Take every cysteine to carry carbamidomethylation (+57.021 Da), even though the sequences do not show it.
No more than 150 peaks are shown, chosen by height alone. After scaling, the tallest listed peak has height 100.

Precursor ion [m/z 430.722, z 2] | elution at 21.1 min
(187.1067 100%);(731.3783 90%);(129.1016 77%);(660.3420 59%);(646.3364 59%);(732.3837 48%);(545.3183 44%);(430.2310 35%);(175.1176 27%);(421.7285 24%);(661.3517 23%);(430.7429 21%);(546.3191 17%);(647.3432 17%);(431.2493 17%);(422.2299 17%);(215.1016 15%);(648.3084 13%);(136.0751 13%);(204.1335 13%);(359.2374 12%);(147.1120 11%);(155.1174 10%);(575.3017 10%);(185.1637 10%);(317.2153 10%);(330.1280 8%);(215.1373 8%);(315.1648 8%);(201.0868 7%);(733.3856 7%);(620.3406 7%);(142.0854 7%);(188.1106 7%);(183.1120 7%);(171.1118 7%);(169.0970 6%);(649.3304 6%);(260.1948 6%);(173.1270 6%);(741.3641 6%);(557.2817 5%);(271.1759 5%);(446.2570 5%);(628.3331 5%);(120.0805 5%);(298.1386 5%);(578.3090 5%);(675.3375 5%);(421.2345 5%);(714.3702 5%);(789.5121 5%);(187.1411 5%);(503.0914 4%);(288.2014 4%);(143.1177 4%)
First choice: DVAEELGK (confidence 0.99)
Calculated mass: 859.4287 Da
Protein: Splicing factor 3B subunit 3 (teg-4, O44985)
Residues: 1195-1202
Order taken from the database: D1-V2
Assignments: y1 147.1120 | y2 204.1335 | y3 317.2153 | y4 446.2570 | y5 575.3017 | y6 646.3364 | b2 215.1016 | y1-H2O 129.1016 | y6-H2O 628.3331 | a2 187.1067 | int. AEE 330.1280 | a2 13C 188.1106 | y6 13C 647.3432

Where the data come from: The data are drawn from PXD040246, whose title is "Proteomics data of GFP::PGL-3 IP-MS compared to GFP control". Source species: Caenorhabditis elegans. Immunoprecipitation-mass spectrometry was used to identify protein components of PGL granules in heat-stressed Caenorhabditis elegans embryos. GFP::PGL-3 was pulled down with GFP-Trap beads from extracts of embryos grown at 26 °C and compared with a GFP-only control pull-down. The sample: material: embryos; treatment: heat stress (26 °C); extract: GFP-Trap immunoprecipitation. The sample was digested using trypsin. These are HCD spectra acquired on Orbitrap Exploris 480.